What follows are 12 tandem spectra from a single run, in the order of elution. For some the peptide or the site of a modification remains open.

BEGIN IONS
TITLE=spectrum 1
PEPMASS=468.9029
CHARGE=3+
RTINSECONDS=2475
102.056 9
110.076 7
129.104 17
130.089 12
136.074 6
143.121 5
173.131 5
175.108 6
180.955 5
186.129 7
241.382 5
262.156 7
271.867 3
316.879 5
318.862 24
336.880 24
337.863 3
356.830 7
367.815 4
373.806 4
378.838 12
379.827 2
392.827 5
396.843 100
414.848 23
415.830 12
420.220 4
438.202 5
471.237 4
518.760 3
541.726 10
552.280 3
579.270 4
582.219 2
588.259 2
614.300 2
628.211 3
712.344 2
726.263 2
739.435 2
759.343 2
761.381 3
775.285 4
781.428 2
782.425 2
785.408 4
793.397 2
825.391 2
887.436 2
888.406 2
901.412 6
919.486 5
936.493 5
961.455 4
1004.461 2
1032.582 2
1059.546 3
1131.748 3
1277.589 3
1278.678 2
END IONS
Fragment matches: {"175.108": "y3++", "129.104": "y1-H2O", "102.056": "E immonium"}
Suggested sequence: AAQAADAQVTETTK
Est. probability: 0.45
Next best: anything else (0.55)
Neutral mass: 1403.687 Da

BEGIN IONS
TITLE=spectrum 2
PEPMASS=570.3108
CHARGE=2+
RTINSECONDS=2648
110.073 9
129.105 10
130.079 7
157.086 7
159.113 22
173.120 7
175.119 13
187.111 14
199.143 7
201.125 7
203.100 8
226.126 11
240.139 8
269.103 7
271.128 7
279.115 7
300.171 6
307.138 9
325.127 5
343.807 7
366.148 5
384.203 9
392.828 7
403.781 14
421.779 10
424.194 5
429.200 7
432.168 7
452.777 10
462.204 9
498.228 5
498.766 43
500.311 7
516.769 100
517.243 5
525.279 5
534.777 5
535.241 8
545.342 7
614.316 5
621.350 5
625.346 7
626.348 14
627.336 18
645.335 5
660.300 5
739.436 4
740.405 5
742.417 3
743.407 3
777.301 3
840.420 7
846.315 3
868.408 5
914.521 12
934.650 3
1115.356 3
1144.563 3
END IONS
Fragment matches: {"175.119": "y1", "840.420": "y7", "201.125": "b2"}
Suggested sequence: ISVSRSTSFR
Est. probability: 0.40
Next best: anything else (0.60)
Neutral mass: 1138.607 Da

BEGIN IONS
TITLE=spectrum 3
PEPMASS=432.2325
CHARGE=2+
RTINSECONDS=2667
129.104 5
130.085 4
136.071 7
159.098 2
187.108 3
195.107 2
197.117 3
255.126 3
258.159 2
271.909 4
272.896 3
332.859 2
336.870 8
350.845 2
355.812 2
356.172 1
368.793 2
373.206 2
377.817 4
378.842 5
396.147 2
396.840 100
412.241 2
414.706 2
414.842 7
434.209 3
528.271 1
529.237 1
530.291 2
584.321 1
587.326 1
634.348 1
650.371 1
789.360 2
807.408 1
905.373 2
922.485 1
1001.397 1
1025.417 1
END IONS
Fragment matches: none made
Suggested sequence: not identified
Neutral mass: 862.450 Da

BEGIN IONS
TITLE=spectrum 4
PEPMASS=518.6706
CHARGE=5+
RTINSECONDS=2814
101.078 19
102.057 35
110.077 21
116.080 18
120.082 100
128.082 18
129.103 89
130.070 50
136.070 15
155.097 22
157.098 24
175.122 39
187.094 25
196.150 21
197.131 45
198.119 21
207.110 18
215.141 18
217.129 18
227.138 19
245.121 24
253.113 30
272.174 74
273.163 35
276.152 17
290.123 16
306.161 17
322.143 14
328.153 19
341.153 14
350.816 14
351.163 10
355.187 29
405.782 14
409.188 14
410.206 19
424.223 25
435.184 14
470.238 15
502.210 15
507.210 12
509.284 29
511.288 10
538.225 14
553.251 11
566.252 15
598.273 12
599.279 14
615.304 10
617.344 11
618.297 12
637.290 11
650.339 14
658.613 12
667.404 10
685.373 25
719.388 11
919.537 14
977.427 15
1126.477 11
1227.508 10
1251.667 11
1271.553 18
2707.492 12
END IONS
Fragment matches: none made
Suggested sequence: no reliable match
Neutral mass: 2588.317 Da

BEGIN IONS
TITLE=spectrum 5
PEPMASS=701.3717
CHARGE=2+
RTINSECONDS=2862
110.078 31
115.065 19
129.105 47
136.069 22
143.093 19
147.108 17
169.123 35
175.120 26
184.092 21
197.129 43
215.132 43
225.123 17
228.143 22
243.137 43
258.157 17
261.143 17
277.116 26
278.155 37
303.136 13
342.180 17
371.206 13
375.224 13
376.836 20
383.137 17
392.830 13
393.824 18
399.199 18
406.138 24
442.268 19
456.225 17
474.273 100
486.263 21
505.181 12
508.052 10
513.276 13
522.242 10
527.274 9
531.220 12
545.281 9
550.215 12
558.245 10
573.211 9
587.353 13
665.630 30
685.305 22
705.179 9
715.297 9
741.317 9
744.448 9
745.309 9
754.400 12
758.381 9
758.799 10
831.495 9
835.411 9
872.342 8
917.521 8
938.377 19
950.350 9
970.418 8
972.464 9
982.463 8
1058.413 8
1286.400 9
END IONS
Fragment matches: {"278.155": "y2", "474.273": "y4", "587.353": "y5", "917.521": "y9", "243.137": "b2", "225.123": "b2-H2O"}
Suggested sequence: IENQSSGVIPVMK
Est. probability: 0.70
Next best: anything else (0.30)
Neutral mass: 1400.729 Da

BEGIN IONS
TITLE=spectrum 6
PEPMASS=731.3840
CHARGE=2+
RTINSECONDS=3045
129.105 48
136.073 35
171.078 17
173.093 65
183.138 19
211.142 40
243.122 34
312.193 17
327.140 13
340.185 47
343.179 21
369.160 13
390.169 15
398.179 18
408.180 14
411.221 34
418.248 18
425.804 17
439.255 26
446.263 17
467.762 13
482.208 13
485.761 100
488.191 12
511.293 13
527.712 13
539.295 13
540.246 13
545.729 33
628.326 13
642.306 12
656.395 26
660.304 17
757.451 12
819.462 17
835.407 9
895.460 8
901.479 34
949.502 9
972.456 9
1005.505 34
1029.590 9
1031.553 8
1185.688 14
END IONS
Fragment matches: {"446.263": "y4", "656.395": "y6", "819.462": "y7", "173.093": "b2", "136.073": "Y immonium"}
Suggested sequence: TAAGNVEYPLEVAK
Est. probability: 0.75
Next best: anything else (0.25)
Neutral mass: 1460.753 Da

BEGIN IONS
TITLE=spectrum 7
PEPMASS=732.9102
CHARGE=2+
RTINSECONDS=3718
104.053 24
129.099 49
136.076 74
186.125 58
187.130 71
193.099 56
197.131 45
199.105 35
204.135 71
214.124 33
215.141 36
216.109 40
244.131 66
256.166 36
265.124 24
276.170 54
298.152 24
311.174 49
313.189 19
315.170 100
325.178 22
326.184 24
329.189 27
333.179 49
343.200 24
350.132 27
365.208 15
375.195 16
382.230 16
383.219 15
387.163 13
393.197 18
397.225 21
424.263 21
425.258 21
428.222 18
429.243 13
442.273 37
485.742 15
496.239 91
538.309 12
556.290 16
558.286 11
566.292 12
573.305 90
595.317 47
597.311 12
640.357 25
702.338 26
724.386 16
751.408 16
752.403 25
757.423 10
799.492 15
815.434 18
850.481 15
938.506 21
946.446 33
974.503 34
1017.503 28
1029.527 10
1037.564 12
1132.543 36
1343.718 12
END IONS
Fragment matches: none made
Suggested sequence: unknown
Neutral mass: 1463.806 Da

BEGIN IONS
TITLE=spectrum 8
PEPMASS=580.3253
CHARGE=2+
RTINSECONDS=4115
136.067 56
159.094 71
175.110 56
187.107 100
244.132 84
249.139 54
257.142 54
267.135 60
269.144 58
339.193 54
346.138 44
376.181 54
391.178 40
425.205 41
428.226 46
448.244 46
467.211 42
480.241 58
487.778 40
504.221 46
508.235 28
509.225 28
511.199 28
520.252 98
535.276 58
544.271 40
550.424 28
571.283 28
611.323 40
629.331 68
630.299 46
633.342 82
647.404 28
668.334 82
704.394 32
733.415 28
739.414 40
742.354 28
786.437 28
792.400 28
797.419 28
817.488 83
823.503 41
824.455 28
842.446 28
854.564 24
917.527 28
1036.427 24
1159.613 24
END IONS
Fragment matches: {"244.132": "y3", "520.252": "b4", "633.342": "b5"}
Suggested sequence: TRFDIVLAPGA
Est. probability: 0.40
Next best: anything else (0.60)
Neutral mass: 1158.636 Da

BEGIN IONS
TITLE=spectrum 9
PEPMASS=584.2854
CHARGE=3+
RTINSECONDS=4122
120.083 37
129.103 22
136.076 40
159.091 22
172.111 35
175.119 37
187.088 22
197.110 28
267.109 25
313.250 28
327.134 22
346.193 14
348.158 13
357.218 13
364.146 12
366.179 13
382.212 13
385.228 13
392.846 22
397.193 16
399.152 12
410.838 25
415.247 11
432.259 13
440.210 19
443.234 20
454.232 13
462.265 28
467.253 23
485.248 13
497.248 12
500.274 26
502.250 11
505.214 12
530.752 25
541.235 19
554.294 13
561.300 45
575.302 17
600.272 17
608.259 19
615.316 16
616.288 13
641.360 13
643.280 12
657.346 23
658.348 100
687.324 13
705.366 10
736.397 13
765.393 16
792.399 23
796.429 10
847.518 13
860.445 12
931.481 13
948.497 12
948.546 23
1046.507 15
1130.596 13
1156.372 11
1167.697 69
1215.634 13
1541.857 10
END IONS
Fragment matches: {"175.119": "y1", "615.316": "y5", "500.274": "b5", "136.076": "Y immonium"}
Suggested sequence: AIVSEAMGYDVDDLPR
Est. probability: 0.40
Next best: anything else (0.60)
Neutral mass: 1749.834 Da

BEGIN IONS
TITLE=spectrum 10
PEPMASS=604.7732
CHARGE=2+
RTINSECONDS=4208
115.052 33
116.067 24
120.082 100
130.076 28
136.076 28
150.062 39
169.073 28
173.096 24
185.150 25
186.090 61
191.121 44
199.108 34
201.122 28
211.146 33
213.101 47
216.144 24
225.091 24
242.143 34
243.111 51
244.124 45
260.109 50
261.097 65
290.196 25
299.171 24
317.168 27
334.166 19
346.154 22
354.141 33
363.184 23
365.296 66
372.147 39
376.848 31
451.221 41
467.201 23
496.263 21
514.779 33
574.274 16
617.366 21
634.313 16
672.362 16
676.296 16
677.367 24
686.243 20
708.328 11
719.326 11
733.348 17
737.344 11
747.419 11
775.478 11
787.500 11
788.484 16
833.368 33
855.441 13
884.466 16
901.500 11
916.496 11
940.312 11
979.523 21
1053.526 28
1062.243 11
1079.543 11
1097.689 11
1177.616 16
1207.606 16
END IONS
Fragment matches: none made
Suggested sequence: none found
Neutral mass: 1207.532 Da

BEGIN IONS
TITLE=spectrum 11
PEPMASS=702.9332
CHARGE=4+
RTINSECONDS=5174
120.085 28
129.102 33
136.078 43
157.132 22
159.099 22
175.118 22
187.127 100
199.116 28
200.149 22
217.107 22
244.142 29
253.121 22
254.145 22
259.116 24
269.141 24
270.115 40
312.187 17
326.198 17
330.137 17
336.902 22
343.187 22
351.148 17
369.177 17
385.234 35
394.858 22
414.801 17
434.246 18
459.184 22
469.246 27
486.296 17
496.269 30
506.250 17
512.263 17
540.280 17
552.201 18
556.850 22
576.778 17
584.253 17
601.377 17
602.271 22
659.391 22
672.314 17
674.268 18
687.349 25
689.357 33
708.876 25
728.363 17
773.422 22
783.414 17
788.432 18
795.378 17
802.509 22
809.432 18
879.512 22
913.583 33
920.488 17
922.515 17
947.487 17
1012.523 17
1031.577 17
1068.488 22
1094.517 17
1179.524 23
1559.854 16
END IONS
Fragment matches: none made
Suggested sequence: unidentified
Neutral mass: 2807.704 Da

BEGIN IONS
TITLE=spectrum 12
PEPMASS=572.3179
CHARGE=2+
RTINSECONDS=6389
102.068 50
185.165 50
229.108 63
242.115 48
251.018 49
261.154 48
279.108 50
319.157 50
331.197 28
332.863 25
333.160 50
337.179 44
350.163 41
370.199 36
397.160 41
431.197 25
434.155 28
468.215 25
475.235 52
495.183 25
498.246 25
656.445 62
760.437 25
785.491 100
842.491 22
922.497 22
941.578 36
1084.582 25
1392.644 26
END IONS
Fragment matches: {"656.445": "y6", "785.491": "y7", "941.578": "y9"}
Suggested sequence: DSGVEVVIGLR
Est. probability: 0.70
Next best: anything else (0.30)
Neutral mass: 1142.621 Da

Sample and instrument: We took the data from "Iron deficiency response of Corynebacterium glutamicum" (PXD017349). The biological material was derived from Corynebacterium glutamicum ATCC 13032. Cells disrupted by bead beating; soluble proteins digested in solution with trypsin; ultrafiltered through a 10 kDa filter; nanoLC-MS/MS shotgun (DDA) and SWATH-MS on a TripleTOF 6600. The sample: strain: ATCC 13032; genotype: wild type; material: cells; medium: glucose minimal medium; time: late exponential phase; treatment: regular iron; dose: 36 µM iron. The digestion used trypsin. Analysis was carried out on TripleTOF 6600.